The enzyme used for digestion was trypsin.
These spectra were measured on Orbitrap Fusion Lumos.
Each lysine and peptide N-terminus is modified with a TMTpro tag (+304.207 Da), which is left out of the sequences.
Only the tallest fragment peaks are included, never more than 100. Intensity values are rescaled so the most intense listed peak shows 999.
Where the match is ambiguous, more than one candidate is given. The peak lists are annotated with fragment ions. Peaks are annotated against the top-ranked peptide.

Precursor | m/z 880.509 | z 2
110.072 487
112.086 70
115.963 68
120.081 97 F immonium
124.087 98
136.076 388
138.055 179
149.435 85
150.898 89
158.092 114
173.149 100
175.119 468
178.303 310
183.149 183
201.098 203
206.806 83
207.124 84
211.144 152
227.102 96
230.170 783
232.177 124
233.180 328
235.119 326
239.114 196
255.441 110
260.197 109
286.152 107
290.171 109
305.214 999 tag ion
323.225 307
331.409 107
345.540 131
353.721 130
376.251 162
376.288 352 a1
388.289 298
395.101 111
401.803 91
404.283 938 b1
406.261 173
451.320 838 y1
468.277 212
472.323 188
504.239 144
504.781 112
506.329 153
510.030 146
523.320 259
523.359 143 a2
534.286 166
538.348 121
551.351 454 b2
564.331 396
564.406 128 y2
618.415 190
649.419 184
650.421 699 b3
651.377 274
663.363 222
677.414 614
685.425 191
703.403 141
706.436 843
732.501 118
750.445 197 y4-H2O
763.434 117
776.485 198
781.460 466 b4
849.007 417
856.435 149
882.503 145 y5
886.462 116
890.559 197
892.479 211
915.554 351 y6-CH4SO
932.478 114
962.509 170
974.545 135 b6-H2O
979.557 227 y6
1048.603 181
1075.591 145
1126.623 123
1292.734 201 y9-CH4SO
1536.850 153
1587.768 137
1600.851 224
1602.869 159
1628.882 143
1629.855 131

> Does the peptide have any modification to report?
Yes, the peptide is modified: oxidation on M8.

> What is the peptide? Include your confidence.
  VFVMPNGM(ox)LK | almost certain, 99%

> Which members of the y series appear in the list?
y1, y2, y5 and y6.